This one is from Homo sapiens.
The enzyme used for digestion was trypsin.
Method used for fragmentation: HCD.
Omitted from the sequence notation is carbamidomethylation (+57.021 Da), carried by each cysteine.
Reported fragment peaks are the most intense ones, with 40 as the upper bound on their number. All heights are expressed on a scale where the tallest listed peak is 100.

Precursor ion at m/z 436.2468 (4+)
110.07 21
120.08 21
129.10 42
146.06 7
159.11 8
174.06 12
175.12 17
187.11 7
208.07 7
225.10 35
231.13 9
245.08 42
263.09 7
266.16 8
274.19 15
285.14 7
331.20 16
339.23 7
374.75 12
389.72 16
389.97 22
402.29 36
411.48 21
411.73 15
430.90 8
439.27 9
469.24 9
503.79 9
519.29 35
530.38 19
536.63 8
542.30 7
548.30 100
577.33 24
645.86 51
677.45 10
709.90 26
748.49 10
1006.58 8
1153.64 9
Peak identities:
| m/z | ion |
|---|---|
| 110.07 | immonium H |
| 120.08 | immonium F |
| 159.11 | a2 |
| 175.12 | y1 |
| 187.11 | b2 |
| 225.10 | internal-SH |
| 266.16 | internal-HK |
| 274.19 | y2 |
| 285.14 | internal-HF |
| 339.23 | y5++ |
| 374.75 | y6++ |
| 389.72 | y12++++ |
| 389.97 | y12++++ isotope |
| 402.29 | y3 |
| 411.48 | y13++++ |
| 411.73 | y13++++ isotope |
| 430.90 | y10+++ |
| 439.27 | y7++ |
| 503.79 | y8++ |
| 519.29 | y12+++ |
| 530.38 | y4 |
| 548.30 | y13+++ |
| 577.33 | y9++ |
| 645.86 | y10++ |
| 677.45 | y5 |
| 709.90 | y11++ |
| 748.49 | y6 |
| 1006.58 | y8 |
| 1153.64 | y9 |
Top hit: VSHKHFEEAFKKVR
Estimated probability: 0.99
Could also be: none in contention
Modified residues: none | Monoisotopic mass: 1740.9424 Da | Mass error: +9.0 ppm | Share of listed intensity explained: 78% | Bond coverage: 13 of 13 | Measured neutral mass: 1740.958 Da | Residues the ladder does not order: none